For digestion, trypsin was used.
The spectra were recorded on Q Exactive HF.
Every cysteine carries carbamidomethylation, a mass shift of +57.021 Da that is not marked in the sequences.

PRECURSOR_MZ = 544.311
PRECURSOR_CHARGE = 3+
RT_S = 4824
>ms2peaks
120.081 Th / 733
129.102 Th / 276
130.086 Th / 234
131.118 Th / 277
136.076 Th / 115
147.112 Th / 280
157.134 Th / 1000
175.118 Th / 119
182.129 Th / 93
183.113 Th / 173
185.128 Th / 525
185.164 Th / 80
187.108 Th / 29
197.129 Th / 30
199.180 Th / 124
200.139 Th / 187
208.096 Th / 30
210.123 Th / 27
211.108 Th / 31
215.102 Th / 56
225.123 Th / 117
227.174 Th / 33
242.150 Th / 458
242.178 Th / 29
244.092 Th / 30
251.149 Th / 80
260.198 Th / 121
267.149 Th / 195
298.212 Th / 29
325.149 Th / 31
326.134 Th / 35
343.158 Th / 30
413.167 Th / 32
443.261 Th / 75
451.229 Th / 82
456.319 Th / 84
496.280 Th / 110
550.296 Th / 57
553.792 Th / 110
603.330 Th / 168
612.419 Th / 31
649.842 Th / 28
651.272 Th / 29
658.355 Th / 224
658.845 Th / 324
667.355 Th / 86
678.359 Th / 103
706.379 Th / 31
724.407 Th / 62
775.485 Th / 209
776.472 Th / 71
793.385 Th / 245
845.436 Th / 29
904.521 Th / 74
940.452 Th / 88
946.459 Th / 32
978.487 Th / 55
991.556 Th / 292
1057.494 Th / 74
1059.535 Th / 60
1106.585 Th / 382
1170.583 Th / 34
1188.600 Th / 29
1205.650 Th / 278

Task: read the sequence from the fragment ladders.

Precursor record: m/z 544.311 | charge 3+ | neutral mass 1629.911 Da.

Starting from water plus a proton (19.018), the y series reads from the C-terminus:
y1 147.112: +128.094 = K
y2 260.198: +113.086 = L/I
y4 456.319: +196.121 = a gap consistent with P + V
y5 612.419: +156.100 = R
y6 775.485: +163.066 = Y
y7 904.521: +129.036 = E
y8 991.556: +87.035 = S
y9 1106.585: +115.029 = D
y10 1205.650: +99.065 = V
How far from the last y ion to MH+? 425.27 = a gap of unknown composition

Start at 1.007 (a proton) and follow the b series from the N-terminus:
b2 185.128: +184.121 = a gap consistent with A + L/I
b3 298.212: +113.084 = L/I

The complement of y 1205.650 lies 128.06 from b 298.212: Q

What the steps support is [gap 184.121]LQVDSEYR[gap 196.121]LK; they leave the rest open. L stands for leucine or isoleucine, which have the same mass.

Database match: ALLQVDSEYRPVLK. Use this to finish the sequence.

AL accounts for the 184.121 gap (calc. 184.121).
PV accounts for the 196.121 gap (calc. 196.121).
The whole peptide comes to 1629.909 Da, against 1629.911 measured.

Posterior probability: 0.99
Assigned peaks:
147.112 → y1
260.198 → y2
456.319 → y4
612.419 → y5
775.485 → y6
904.521 → y7
991.556 → y8
496.280 → y8^2
1106.585 → y9
553.792 → y9^2
1205.650 → y10
603.330 → y10^2
667.355 → y11^2
185.128 → b2
298.212 → b3
129.102 → y1-H2O
130.086 → y1-NH3
658.355 → y11-H2O^2
658.845 → y11-NH3^2
157.134 → a2
187.108 → int. VD-CO
197.129 → int. PV
199.180 → int. LL-CO
215.102 → int. VD
227.174 → int. LL
242.150 → int. LQ
343.158 → int. QVD
136.076 → imm. Y